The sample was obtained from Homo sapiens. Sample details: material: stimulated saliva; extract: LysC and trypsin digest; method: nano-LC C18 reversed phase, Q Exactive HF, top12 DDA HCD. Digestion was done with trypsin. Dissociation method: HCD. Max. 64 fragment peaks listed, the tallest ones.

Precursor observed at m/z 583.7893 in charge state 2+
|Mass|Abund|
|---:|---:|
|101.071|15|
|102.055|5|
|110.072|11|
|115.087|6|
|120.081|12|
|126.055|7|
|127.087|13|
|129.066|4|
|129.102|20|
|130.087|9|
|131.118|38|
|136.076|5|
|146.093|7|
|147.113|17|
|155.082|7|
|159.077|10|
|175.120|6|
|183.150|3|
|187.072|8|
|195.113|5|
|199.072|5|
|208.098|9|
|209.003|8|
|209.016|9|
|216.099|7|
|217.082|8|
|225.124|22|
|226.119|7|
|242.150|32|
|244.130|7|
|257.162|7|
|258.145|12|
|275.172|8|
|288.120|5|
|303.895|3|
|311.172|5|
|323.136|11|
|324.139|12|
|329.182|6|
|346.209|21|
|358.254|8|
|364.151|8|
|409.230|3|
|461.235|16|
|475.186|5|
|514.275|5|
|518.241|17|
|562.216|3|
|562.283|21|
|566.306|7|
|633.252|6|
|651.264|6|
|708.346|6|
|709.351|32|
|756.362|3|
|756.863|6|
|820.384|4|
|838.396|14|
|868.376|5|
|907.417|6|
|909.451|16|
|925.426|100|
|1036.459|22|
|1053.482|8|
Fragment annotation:
y8: 925.43
b2: 242.15
y6: 709.35
b2-NH3: 225.12
y9-NH3: 1036.46
y3: 346.21
y5: 562.28
y1-H2O: 129.10
y9-H2O++: 518.24
y1: 147.11
y4: 461.24
Q immonium: 101.07
y7: 838.40
F immonium: 120.08
y2-NH3: 258.15
internal DA-CO: 159.08
y1-NH3: 130.09
internal SQ(deam)F: 364.15
internal SQ(deam): 217.08
y9: 1053.48
internal DA: 187.07
y2: 275.17
internal QS: 216.10
y2-H2O: 257.16
y8-H2O: 907.42
b3: 329.18
internal SQ(deam)-H2O: 199.07
internal TDA: 288.12
b3-H2O: 311.17
y7-H2O: 820.38
Suggested sequence: IQSQ(deam)FTDAQK (99%)
Modifications: deamidation on Q4
Elemental formula: C50H79N13O19
Precursor mass error: +2.2 ppm
Matched intensity: 65%
Bond coverage: 9 of 9
Protein match: Desmoplakin (DSP, P15924)
Location: 608-617
Species: Homo sapiens
Neutral mass: 1165.564 Da